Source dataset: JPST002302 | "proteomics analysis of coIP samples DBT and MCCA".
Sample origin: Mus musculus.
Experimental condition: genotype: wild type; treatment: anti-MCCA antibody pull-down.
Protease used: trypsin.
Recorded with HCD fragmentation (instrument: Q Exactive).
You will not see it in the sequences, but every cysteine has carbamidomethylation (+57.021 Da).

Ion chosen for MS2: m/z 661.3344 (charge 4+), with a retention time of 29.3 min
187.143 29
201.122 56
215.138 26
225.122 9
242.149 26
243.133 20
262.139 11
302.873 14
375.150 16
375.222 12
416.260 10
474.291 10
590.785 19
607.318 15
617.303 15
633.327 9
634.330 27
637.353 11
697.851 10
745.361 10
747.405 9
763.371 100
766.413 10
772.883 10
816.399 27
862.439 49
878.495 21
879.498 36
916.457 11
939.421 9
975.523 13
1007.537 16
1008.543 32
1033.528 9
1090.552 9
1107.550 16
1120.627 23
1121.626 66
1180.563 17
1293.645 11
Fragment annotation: 187.143 (int. IT-CO) | 201.122 (int. VT) | 215.138 (int. IT) | 225.122 (b2-NH3) | 242.149 (b2) | 375.150 (int. TGTD) | 416.260 (y3) | 590.785 (b10 2+) | 607.318 (b5) | 617.303 (y4-NH3) | 634.330 (y4) | 697.851 (b12 2+) | 745.361 (y5-H2O) | 763.371 (y5) | 862.439 (y6) | 975.523 (y7) | 1033.528 (b9) | 1090.552 (y8) | 1180.563 (b10) | 1293.645 (b11)
Proposed sequence: LQVEHPVTEM[Oxidation]ITGTDLVEW[Dioxidation]QLR
Conf.: probable, 90%
Elemental formula: C115H184N30O39S | Mass error: +1.0 ppm | From protein: Methylcrotonoyl-CoA carboxylase subunit alpha, mitochondrial (Mccc1, Q99MR8) | Residues: 336-357